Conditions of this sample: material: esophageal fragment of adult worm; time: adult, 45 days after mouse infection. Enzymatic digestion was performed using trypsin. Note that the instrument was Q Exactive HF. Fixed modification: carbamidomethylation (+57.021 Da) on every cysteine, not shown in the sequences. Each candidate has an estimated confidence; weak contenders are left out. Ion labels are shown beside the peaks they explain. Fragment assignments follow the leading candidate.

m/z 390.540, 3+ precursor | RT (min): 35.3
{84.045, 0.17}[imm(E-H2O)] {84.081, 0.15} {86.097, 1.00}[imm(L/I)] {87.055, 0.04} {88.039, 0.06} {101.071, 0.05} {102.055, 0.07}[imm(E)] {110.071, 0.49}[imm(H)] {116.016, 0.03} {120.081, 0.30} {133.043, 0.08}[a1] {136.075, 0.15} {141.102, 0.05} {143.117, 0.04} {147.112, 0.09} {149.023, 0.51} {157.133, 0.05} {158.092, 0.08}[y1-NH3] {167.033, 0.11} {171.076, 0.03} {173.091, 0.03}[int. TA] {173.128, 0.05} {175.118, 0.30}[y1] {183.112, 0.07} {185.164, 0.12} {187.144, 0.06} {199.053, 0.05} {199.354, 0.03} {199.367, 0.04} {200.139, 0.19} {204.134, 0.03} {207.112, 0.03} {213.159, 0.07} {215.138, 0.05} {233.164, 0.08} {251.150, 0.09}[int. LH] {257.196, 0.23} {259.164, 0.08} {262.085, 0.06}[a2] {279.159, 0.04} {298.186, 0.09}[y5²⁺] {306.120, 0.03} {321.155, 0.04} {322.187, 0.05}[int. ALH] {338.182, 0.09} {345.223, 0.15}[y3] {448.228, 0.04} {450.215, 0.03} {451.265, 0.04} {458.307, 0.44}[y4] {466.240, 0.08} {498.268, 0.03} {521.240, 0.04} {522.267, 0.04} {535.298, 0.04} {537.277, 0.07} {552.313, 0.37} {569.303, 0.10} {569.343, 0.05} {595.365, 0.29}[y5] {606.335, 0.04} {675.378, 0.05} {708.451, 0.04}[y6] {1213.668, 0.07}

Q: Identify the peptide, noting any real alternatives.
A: {"CETALHLAVR": "98%"}

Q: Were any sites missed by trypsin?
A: None.

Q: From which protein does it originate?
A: ANK_REP_REGION domain-containing protein (A0A5K4F8D2), residues 443 to 452; the same sequence is also encoded elsewhere (other genes: 1).

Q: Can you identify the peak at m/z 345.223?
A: That's y3 at m/z 345.223, in other words the last 3 residues (AVR), charge 1+.

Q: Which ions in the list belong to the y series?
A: y1, y3, y4, y5 and y6.